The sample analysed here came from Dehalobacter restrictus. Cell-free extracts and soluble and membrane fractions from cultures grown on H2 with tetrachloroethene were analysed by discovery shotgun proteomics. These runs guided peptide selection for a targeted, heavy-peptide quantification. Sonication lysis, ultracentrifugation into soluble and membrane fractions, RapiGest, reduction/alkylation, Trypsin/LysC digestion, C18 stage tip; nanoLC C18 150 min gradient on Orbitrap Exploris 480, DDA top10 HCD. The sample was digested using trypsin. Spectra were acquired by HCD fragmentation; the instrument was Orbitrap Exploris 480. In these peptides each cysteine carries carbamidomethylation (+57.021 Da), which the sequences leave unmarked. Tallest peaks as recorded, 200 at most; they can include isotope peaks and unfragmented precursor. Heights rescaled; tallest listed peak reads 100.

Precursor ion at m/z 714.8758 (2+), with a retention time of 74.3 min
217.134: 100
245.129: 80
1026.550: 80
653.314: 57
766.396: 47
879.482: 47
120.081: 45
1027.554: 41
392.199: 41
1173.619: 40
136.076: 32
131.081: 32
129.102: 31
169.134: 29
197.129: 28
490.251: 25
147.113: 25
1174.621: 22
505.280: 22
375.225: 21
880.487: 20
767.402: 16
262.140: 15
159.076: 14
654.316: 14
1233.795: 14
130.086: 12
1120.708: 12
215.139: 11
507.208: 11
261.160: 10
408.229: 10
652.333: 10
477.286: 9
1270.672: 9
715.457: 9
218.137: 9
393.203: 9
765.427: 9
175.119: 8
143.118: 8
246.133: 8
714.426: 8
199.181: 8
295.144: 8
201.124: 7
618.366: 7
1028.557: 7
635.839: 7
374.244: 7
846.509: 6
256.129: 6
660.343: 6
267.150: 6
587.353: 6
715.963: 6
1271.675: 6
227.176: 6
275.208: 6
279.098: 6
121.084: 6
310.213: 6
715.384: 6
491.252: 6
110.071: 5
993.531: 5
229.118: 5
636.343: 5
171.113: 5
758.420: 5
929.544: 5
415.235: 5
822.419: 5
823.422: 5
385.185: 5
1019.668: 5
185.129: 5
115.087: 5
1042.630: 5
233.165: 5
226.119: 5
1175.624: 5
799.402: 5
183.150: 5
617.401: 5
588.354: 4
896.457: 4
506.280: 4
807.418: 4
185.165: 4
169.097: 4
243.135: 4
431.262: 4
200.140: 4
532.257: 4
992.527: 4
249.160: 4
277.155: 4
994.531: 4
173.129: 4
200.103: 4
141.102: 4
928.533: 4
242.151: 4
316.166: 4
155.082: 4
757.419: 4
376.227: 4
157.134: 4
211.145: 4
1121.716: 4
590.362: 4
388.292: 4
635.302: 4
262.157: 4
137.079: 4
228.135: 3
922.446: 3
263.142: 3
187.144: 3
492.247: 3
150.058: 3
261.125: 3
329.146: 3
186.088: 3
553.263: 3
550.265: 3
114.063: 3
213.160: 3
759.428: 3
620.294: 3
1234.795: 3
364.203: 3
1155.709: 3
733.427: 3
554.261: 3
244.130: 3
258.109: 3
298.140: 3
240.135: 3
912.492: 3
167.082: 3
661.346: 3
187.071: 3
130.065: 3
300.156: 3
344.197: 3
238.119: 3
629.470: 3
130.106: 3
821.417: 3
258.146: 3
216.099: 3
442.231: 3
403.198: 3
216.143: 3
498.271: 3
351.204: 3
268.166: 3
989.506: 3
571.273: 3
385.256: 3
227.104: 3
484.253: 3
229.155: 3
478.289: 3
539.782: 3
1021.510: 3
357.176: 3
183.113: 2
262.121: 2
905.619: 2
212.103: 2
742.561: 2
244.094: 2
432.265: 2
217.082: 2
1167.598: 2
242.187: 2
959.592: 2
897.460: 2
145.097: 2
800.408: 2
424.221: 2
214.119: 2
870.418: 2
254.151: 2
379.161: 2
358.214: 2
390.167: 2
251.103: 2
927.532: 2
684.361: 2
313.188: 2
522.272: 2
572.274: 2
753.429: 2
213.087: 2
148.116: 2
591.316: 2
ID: SAPFFLIYDLDK
Certainty: 0.99
Close rivals: nothing close
Formula: C70H101N13O19
Precursor error: +2.4 ppm
Matched intensity: 68%
Cleavages seen: 10 of 11
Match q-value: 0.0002
Protein match: Diguanylate cyclase (GQ588_12120, A0A857DJ63)
Protein positions: 23-34
Species: Dehalobacter restrictus
Observed mass: 1427.737 Da
Residues whose order the peaks leave open: S1-A2
Assignments: 120.081 is imm(F); 121.084 is imm(F) isotope; 129.102 is y1-H2O; 130.086 is y1-NH3; 130.106 is y1-H2O isotope; 131.081 is a2; 136.076 is imm(Y); 137.079 is imm(Y) isotope; 141.102 is int AP-CO; 147.113 is y1; 148.116 is y1 isotope; 159.076 is b2; 169.097 is int AP; 199.181 is int LI-CO; 201.124 is int DL-CO; 217.134 is int PF-CO; 218.137 is int PF-CO isotope; 227.176 is int LI; 228.135 is a3; 229.118 is int DL; 233.165 is int FL-CO; 238.119 is b3-H2O; 244.130 is y2-H2O; 245.129 is int PF; 246.133 is int PF isotope; 249.160 is int IY-CO; 251.103 is int YD-CO; 256.129 is b3; 261.160 is int FL; 262.140 is y2; 263.142 is y2 isotope; 267.150 is int FF-CO; 277.155 is int IY; 279.098 is int YD; 295.144 is int FF; 316.166 is int APF; 374.244 is int FLI; 375.225 is y3; 376.227 is y3 isotope; 385.185 is b4-H2O; 392.199 is int PFF; 393.203 is int PFF isotope; 403.198 is b4; 408.229 is int FFL; 490.251 is y4; 491.252 is y4 isotope; 505.280 is int PFFL; 506.280 is int PFFL isotope; 507.208 is int YDLD; 522.272 is a5; 532.257 is b5-H2O; 550.265 is b5; 618.366 is int PFFLI; 635.302 is y5-H2O; 635.839 is y10++; 636.343 is y10++ isotope; 653.314 is y5; 654.316 is y5 isotope; 758.420 is b7-H2O; 759.428 is b7-H2O isotope; 766.396 is y6; 767.402 is y6 isotope; 879.482 is y7; 880.487 is y7 isotope; 1026.550 is y8; 1027.554 is y8 isotope; 1028.557 is y8 2nd isotope; 1167.598 is b10; 1173.619 is y9; 1174.621 is y9 isotope; 1175.624 is y9 2nd isotope; 1270.672 is y10; 1271.675 is y10 isotope